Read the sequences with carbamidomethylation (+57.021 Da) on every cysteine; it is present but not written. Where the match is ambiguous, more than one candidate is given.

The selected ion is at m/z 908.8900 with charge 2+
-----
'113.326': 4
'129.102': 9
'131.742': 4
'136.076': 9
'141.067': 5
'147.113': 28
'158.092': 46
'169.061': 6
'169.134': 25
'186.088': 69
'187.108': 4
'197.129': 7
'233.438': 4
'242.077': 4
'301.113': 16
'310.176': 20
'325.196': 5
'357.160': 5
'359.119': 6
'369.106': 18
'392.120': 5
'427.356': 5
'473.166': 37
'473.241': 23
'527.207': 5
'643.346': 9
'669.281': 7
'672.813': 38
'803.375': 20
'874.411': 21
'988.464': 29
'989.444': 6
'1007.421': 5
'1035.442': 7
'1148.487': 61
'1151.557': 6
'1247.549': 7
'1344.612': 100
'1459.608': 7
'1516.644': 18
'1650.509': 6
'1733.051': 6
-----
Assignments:
147.113: y1+ +K
310.176: y2+ +Y
473.241: y3+ +Y
643.346: y5+ +GL
803.375: y6+ +C
874.411: y7+ +A
988.464: y8+ +N
1148.487: y9+ +C
1247.549: y10+ +V
1344.612: y11+ +P
672.813: y11++
1516.644: y13+ +GD
186.088: b2+ +NA
301.113: b3+ +N[Deamidated]
473.166: b5+ +GD
669.281: b7+ +PV
129.102: y1-H2O+
169.061: b2-NH3+
158.092: a2+
169.134: internal PV-CO
197.129: internal PV
357.160: internal PVC
359.119: internal AN[Deamidated]GD
136.076: immonium Y
Candidate sequences:
1) NAN[Deamidated]GDPVCNACGLYYK 99%
Mods: deamidation on N3
Elemental formula: C76H113N21O27S2
Matched intensity: 85%
Precursor neutral mass: 1815.765 Da
Order not fixed by the main ion series: N1-A2, G4-D5, G12-L13

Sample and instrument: Sampled organism(s): Homo sapiens. The sample: strain: MCF7; material: cell line. Enzymatic digestion was performed using trypsin. These are HCD spectra.